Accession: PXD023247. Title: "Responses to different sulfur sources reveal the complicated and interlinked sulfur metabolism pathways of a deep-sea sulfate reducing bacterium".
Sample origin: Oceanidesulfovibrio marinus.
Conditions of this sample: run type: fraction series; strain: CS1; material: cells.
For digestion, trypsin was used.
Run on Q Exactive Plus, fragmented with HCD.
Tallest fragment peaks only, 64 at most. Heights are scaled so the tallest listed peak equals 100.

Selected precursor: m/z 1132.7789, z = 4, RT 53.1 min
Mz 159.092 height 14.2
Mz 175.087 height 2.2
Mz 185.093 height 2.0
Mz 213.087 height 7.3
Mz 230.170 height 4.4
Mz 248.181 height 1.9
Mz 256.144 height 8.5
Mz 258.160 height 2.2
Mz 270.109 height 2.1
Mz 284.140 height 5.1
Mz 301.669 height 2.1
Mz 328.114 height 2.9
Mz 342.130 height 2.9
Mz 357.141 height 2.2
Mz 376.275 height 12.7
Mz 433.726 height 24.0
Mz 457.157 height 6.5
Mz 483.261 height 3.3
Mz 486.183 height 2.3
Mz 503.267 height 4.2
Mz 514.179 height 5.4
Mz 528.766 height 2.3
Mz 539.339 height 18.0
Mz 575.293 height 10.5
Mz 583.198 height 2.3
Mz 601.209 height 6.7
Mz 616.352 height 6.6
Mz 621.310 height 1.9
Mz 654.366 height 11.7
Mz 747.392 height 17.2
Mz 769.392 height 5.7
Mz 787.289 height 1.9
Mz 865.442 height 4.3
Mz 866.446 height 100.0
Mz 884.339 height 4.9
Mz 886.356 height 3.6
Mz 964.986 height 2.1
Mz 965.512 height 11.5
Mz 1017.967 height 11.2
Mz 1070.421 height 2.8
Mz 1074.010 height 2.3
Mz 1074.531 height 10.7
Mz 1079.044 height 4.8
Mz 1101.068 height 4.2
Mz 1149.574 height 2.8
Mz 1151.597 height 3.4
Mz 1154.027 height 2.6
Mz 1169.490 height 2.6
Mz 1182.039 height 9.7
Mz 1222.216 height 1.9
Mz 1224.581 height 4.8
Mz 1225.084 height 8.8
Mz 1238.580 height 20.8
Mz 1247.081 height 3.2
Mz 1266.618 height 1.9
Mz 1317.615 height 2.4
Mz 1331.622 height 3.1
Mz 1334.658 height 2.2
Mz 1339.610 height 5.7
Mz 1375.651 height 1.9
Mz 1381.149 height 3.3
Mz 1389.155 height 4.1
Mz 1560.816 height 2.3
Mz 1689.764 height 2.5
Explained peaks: 376.275 is y1, 539.339 is y2, 654.366 is y3, 769.392 is y4, 866.446 is y5, 433.726 is y5²⁺, 965.512 is y6, 483.261 is y6²⁺, 1151.597 is y7, 1266.618 is y8, 503.267 is b3, 616.352 is b4, 747.392 is b5, 1074.531 is b8, 1334.658 is b10, 1560.816 is b12, 964.986 is b16²⁺, 1182.039 is b20²⁺, 1238.580 is b21²⁺, 1339.610 is b22²⁺, 1389.155 is b23²⁺, 1017.967 is y15-H2O²⁺, 185.093 is internal-PD-CO, 213.087 is internal-PD, 270.109 is internal-GPD, 328.114 is internal-PDD, 342.130 is internal-PDE, 357.141 is internal-SGPD, 457.157 is internal-PDED, 159.092 is imm(W), 230.170 is tag ion
Peptide: [TMT6plex]-GSEIMPTEPYLLGSHSGC[Carbamidomethyl]C[Carbamidomethyl]GIW[Oxidation]VSGPDEDWVPDDYK[TMT6plex], probability 0.85; alternatively [TMT6plex]-GSEIMPTEPYLLGSHSGC[Carbamidomethyl]C[Carbamidomethyl]GIWVSGP[Oxidation]DEDWVPDDYK[TMT6plex], probability 0.10
Same sequence; the site is what is uncertain.
PTMs: a TMT 6/10/11-plex tag on the N-terminus, carbamidomethylation on C18, carbamidomethylation on C19, oxidation on W22 and a TMT 6/10/11-plex tag on K36
Chemical formula: C194[13C]8H297N45[15N]2O65S3
Precursor mass error: +2.5 ppm
Share of listed intensity explained: 73%
Bonds covered: 19 of 35